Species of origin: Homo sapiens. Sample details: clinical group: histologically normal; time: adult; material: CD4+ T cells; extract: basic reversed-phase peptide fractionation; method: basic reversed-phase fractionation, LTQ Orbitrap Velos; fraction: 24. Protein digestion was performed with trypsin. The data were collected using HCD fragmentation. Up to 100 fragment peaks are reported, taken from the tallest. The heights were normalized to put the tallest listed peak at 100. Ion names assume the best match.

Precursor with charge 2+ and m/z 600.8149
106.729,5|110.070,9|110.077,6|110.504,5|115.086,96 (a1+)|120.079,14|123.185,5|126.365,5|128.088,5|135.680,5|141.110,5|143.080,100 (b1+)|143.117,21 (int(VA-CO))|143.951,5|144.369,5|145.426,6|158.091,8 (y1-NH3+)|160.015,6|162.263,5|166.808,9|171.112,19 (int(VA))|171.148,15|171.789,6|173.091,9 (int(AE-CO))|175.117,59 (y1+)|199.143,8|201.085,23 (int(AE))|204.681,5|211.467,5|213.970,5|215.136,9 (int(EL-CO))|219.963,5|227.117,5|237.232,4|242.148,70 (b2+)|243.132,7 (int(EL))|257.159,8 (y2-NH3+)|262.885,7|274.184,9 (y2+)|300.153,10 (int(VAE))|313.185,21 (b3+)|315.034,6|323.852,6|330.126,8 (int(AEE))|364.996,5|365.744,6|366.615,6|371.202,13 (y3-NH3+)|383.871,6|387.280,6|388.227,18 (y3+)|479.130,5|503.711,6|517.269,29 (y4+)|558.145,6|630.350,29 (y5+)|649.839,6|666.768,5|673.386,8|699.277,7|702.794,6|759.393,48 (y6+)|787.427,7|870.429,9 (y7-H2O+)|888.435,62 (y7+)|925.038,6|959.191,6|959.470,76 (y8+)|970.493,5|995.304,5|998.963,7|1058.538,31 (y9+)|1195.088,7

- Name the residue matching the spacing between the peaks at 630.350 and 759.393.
  A gap of 129.043 fits glutamate (E), residue mass 129.043.

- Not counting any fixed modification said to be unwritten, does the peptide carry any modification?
  Yes; carbamylation on the N-terminus.

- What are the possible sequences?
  {"[Carbamyl]-VVAEELENVR": "99%"}

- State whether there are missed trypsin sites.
  No, none.

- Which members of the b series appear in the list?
  b1, b2 and b3.